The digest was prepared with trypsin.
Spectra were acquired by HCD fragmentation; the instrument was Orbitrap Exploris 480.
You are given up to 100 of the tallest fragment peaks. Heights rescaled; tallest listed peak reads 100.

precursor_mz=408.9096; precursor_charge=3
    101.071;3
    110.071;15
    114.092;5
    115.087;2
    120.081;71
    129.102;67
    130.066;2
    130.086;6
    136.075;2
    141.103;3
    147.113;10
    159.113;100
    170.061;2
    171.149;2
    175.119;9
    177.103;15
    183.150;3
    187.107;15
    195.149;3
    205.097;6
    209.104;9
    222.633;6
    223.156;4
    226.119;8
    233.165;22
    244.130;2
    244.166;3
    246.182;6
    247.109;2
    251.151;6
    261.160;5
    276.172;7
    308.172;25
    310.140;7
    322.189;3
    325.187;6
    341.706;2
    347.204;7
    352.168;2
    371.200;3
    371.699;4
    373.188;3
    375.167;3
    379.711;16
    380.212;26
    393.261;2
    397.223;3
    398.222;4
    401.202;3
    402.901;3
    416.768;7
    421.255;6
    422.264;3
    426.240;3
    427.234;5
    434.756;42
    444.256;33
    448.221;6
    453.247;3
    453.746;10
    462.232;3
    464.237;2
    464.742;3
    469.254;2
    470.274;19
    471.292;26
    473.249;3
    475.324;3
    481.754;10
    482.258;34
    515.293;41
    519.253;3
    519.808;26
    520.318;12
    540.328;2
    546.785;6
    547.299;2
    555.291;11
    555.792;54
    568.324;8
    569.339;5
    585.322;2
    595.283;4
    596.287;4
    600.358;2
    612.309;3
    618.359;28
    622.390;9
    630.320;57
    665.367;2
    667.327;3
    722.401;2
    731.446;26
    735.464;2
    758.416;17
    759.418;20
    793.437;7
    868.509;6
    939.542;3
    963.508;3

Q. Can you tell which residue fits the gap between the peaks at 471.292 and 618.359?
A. The observed gap, 147.067, agrees with the residue mass of phenylalanine (F), 147.068.

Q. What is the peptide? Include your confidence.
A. {"SVVAHIFPQVK": 0.99}

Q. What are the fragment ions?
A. 101.071 is immonium Q; 110.071 is immonium H; 120.081 is immonium F; 129.102 is y1-H2O; 130.086 is y1-NH3; 147.113 is y1; 159.113 is a2; 187.107 is b2; 246.182 is y2; 308.172 is int(VAH); 322.189 is int(AHI); 325.187 is int(PQV); 373.188 is int(FPQ); 402.901 is parent-H2O+++; 421.255 is int(VAHI); 426.240 is b8++; 434.756 is y7++; 469.254 is int(AHIF); 470.274 is y8++; 471.292 is y4; 481.754 is b9-NH3++; 519.808 is y9++; 569.339 is y10++; 618.359 is y5; 731.446 is y6; 868.509 is y7; 939.542 is y8
Probable second peptide in the scan: IFGFKDAPTAR, charge 3, m/z 408.22; its peaks: 175.119 is y1; 261.160 is b2; 347.204 is y3; 444.256 is y4; 515.293 is y5; 630.320 is y6; 758.416 is y7